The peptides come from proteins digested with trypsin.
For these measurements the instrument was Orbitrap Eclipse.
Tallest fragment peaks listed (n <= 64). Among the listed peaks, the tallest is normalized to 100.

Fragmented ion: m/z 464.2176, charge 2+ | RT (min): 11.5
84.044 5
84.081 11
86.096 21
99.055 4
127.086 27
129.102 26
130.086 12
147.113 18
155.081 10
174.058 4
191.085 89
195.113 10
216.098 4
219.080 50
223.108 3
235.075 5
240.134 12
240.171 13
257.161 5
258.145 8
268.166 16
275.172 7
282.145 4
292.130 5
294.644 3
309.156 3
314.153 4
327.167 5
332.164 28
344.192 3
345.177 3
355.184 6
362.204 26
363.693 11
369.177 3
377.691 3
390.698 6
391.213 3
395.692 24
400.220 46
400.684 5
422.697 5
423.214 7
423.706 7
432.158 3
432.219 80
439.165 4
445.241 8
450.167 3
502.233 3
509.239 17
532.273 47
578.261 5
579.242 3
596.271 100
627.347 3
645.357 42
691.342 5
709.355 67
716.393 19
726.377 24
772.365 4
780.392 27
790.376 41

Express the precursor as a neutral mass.
Neutral mass: 926.421 Da; formula: (m/z − 1.00728) × 2.

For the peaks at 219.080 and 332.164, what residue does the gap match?
The interval measures 113.084 and matches leucine or isoleucine (L/I), residue mass 113.084.

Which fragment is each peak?
84.044 imm. Q-NH3
84.081 imm. K-NH3
86.096 imm. L/I
129.102 y1-H2O
130.086 y1-NH3
147.113 y1
155.081 b2-CH4SO
191.085 a2
216.098 int(SQ)
219.080 b2
235.075 int(SM(+15.99))
257.161 y2-H2O
258.145 y2-NH3
268.166 b3-CH4SO
275.172 y2
314.153 b3-H2O
332.164 b3
344.192 y3-H2O
345.177 y3-NH3
355.184 y6 2+
362.204 y3
390.698 y7 2+
432.219 p-CH4SO 2+
445.241 y4-CH4SO
450.167 int(SM(+15.99)SQ)
502.233 b5-CH4SO
509.239 y4
532.273 y5-CH4SO
578.261 y5-H2O
579.242 y5-NH3
596.271 y5
645.357 y6-CH4SO
691.342 y6-H2O
709.355 y6
716.393 y7-CH4SO
780.392 y7

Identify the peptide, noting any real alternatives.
{"M(+15.99)ALSM(+15.99)SQK": "99%"}

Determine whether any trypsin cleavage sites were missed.
None were missed.

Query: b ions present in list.
b2 and b3.